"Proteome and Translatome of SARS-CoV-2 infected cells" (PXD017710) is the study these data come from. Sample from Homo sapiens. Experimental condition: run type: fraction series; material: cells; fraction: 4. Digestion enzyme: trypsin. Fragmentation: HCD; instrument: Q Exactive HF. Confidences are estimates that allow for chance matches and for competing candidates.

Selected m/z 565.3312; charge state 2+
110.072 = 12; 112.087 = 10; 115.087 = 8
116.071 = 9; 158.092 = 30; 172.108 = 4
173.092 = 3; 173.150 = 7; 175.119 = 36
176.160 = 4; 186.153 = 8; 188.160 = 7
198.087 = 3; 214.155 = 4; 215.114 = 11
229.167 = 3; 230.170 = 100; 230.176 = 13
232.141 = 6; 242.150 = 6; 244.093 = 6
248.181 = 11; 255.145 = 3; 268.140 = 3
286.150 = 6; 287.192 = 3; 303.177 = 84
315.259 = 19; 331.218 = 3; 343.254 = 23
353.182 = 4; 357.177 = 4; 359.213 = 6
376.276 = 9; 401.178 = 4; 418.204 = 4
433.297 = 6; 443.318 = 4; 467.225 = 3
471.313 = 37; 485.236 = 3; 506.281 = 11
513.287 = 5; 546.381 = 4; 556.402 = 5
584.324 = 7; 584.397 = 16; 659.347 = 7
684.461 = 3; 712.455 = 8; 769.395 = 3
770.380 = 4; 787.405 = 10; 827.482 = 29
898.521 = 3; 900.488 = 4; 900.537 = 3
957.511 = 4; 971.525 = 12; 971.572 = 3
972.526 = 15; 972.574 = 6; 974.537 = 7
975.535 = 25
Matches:
* (tmt)-IQLQDAGR (confident)
Error: +2.2 ppm | Bond coverage: 7 of 7 | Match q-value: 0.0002 | Measured neutral mass: 1128.648 Da | Order taken from the database: none
Annotated peaks: [(230.170, "cleaved tag"), (303.177, "y3"), (471.313, "b2"), (175.119, "y1"), (158.092, "y1-NH3"), (827.482, "b5"), (343.254, "b1"), (315.259, "a1"), (584.397, "b3"), (215.114, "y2-NH3"), (112.087, "imm(R-NH3)"), (787.405, "y7"), (712.455, "b4"), (659.347, "y6"), (286.150, "y3-NH3"), (244.093, "internal QD"), (232.141, "y2"), (242.150, "internal QL"), (556.402, "a3"), (418.204, "y4"), (770.380, "y7-NH3"), (357.177, "internal LQD"), (214.155, "internal QL-CO"), (401.178, "y4-NH3"), (443.318, "a2"), (898.521, "b6"), (769.395, "y7-H2O"), (485.236, "internal QLQD"), (684.461, "a4")]